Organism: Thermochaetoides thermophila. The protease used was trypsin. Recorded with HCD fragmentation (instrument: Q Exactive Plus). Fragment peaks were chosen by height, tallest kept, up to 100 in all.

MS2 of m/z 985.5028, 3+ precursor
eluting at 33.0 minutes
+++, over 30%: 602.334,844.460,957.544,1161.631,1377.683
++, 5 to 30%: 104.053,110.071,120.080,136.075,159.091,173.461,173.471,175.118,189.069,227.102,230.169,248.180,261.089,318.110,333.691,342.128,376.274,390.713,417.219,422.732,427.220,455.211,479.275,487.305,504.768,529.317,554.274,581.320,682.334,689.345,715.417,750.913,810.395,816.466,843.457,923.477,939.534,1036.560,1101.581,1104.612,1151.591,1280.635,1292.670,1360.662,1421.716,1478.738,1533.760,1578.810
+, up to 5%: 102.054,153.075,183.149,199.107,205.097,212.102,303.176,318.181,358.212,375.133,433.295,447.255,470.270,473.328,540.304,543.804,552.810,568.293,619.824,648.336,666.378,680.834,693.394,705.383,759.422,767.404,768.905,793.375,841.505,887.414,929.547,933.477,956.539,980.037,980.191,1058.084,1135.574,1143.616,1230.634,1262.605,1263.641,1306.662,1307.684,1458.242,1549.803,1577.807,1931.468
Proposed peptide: (tmt)-SGLDIEIFGMEGVPEDILQQHNQR (prob. 0.99)
Modifications: a TMT 6/10/11-plex tag on the N-terminus
Theoretical neutral mass: 2953.4807 Da
Mass error: +2.0 ppm
Bond coverage: 21 of 23
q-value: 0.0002
Protein: Zinc finger domain-containing protein (CTHT_0018200, G0S2R6)
Location: 81-104
Species: Chaetomium thermophilum
Observed mass: 2953.487 Da
Order not fixed by the main ion series: S1-L3
Peak labels: 1377.683 -> y11, 844.460 -> b6, 957.544 -> b7, 1161.631 -> b9, 602.334 -> b4, 1104.612 -> b8, 689.345 -> y11++, 810.395 -> y6, 120.080 -> imm(F), 342.128 -> int. PED, 715.417 -> b5, 110.071 -> imm(H), 923.477 -> y7, 230.169 -> whole tag, 1478.738 -> b12, 1036.560 -> y8, 554.274 -> y4, 682.334 -> y5, 318.110 -> int. GME, 1151.591 -> y9, 104.053 -> imm(M), 175.118 -> y1, 1292.670 -> b10, 455.211 -> int. PEDI, 1533.760 -> y13, 1421.716 -> b11, 816.466 -> a6, 1360.662 -> y11-NH3, 227.102 -> int. PE, 417.219 -> y3, 261.089 -> int. ME, 1280.635 -> y10, 487.305 -> b3, 939.534 -> b7-H2O, 189.069 -> int. GM, 1578.810 -> b13 isotope, 680.834 -> y11-NH3++, 929.547 -> a7, 1577.807 -> b13, 102.054 -> imm(E), 199.107 -> int. PE-CO, 568.293 -> int. PEDIL, 318.181 -> int. IFG, 793.375 -> y6-NH3, 375.133 -> int. GMEG, 1549.803 -> a13, 1143.616 -> b9-H2O, 205.097 -> int. FG, 303.176 -> y2